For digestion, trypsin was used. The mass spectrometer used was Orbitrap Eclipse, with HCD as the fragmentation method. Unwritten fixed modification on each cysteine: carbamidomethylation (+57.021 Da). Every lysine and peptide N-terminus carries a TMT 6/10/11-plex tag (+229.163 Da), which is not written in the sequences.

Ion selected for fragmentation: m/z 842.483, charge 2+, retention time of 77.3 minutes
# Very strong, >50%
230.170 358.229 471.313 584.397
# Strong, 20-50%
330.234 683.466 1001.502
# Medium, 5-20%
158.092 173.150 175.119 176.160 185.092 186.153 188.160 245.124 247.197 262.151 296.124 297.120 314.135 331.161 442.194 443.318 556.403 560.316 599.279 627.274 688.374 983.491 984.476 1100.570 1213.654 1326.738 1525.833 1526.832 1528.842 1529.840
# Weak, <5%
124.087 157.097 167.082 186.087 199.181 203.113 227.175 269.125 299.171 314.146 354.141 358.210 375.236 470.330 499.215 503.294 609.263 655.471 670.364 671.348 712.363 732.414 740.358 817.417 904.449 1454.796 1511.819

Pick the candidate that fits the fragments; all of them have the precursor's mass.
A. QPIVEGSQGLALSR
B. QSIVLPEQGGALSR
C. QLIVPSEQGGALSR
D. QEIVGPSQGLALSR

C fits best.

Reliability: confident
Marked peaks:
358.23 → b1
471.31 → b2
230.17 → whole tag
584.40 → b3
1001.50 → y10
330.23 → a1
683.47 → b4
175.12 → y1
443.32 → a2
1100.57 → y11
688.37 → y7
1326.74 → y13
1213.65 → y12
556.40 → a3
442.19 → internal-PSEQ
245.12 → y2-NH3
296.12 → internal-PSE-H2O
984.48 → y10-NH3
314.14 → internal-PSE
560.32 → y6
158.09 → y1-NH3
185.09 → internal-PS
983.49 → y10-H2O
262.15 → y2
671.35 → y7-NH3
186.09 → internal-QG
904.45 → y9
167.08 → internal-PS-H2O
358.21 → y3-NH3
227.18 → internal-LI
314.15 → internal-QGGA
157.10 → internal-PS-CO
817.42 → y8
655.47 → a4
503.29 → y5
375.24 → y3
199.18 → internal-LI-CO
670.36 → y7-H2O
499.22 → internal-PSEQG
299.17 → internal-GGAL